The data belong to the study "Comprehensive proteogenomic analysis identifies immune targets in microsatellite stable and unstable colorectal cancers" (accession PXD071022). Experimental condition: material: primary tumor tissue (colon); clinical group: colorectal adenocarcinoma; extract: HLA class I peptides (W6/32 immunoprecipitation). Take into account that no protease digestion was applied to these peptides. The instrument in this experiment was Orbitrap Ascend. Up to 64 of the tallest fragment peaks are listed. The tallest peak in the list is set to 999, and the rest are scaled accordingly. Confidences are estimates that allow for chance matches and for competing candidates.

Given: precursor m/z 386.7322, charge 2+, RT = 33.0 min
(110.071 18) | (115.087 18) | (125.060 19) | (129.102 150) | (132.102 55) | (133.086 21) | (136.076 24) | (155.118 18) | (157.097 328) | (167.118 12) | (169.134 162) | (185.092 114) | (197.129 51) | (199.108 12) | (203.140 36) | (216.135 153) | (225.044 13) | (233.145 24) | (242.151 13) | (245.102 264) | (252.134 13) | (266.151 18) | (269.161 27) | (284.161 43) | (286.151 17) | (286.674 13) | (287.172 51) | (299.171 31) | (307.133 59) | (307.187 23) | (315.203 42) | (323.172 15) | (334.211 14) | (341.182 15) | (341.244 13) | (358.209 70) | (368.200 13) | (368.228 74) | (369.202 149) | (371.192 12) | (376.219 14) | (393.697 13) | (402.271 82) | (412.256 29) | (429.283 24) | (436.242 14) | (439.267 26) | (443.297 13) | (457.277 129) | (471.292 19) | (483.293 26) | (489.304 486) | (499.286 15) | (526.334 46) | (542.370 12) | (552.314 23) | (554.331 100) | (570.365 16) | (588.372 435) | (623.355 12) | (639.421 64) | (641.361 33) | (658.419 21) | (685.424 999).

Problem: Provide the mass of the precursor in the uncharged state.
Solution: The calculation (m/z − 1.00728) × 2 returns 771.450 Da.

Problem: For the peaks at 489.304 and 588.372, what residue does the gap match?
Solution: A residue mass of 99.068, that of valine (V), matches the observed gap of 99.068.

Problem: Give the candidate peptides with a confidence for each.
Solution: SPVSKAAL (confidence 99%)

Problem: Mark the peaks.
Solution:
y1: 132.102
a2: 157.097
internal PV-CO: 169.134
b2: 185.092
internal PV: 197.129
y2: 203.140
internal SK: 216.135
b3-H2O: 266.151
internal SKA-H2O: 269.161
b3: 284.161
internal SKA: 287.172
internal VSK: 315.203
y7-H2O++: 334.211
internal SKAA: 358.209
b4: 371.192
y4: 402.271
internal PVSK: 412.256
y5-H2O: 471.292
internal PVSKA: 483.293
y5: 489.304
b5: 499.286
b6-H2O: 552.314
internal PVSKAA: 554.331
y6-H2O: 570.365
y6: 588.372
b7-H2O: 623.355
b7: 641.361
y7: 685.424

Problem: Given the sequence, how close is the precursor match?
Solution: That is an error of +1.0 ppm, since the calculated m/z is 386.7318.

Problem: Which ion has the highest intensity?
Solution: The signal at m/z 685.424 corresponds to y7, namely the last 7 residues (PVSKAAL), charge 1+.

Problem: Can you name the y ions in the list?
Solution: y1, y2, y4, y5, y6 and y7.